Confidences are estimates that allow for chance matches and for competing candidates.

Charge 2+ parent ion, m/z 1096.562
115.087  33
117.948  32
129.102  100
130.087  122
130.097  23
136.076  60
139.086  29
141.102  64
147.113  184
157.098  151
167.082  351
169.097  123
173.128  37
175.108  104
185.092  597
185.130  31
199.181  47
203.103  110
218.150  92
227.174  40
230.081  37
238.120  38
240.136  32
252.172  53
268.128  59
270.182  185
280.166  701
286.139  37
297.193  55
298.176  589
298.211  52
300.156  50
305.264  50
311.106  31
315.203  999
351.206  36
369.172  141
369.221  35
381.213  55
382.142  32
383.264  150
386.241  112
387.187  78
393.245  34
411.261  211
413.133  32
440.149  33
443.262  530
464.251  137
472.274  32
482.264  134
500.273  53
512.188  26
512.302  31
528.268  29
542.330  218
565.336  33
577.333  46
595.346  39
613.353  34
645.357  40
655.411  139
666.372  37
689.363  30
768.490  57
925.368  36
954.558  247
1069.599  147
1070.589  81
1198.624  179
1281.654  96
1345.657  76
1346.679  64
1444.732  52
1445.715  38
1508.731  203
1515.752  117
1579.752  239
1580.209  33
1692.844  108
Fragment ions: 315.203 -> y3; 185.092 -> b2-H2O; 298.176 -> y3-NH3; 443.262 -> y5; 954.558 -> y10; 1579.752 -> y15; 542.330 -> y6; 411.261 -> PSII internal; 1508.731 -> y14; 270.182 -> LVG internal; 147.113 -> y1; 1198.624 -> y12; 157.098 -> VG internal; 383.264 -> ILVG internal; 1069.599 -> y11; 369.172 -> b4-H2O; 655.411 -> y7; 482.264 -> b5-H2O; 169.097 -> AP internal; 130.087 -> y1-NH3; 386.241 -> y4; 203.103 -> b2; 1692.844 -> y16; 175.108 -> a2; 129.102 -> y1-H2O; 218.150 -> y2; 387.187 -> b4; 1345.657 -> y13; 141.102 -> AP-CO internal; 136.076 -> Imm-Y; 268.128 -> TPS-H2O internal; 768.490 -> y8; 297.193 -> y3-H2O; 500.273 -> b5; 298.211 -> IIA internal; 1444.732 -> y14-CH4SO; 300.156 -> b3; 199.181 -> II-CO internal; 227.174 -> II internal; 645.357 -> PSIIAY internal; 595.346 -> b6-H2O; 666.372 -> b7-H2O; 286.139 -> TPS internal; 613.353 -> b6; 440.149 -> YM(+15.99)E internal; 240.136 -> APA internal; 382.142 -> AYM(+15.99) internal; 472.274 -> a5; 311.106 -> YM(+15.99) internal; 185.130 -> IA internal
First choice: TTPSIIAYM(+15.99)EDGEILVGAPAK, very strong
Explained intensity: 75%
Cleavages seen: 18 of 20
Protein match: Chaperone protein DnaK (dnaK, Q0K757)
Species: Cupriavidus necator
Order not shown by the fragments: G12-E13

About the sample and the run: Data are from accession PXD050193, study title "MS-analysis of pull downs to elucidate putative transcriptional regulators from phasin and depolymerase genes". The origin of the sample is Cupriavidus necator H16. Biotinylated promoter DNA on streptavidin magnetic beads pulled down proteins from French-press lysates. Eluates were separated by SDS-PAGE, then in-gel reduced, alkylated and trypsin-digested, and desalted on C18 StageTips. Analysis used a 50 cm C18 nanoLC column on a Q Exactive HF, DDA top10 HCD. The enzyme used for digestion was trypsin. Measurements were performed with Q Exactive HF as the instrument. Processing: isotope clusters collapsed and converted to charge 1; other peaks left as measured.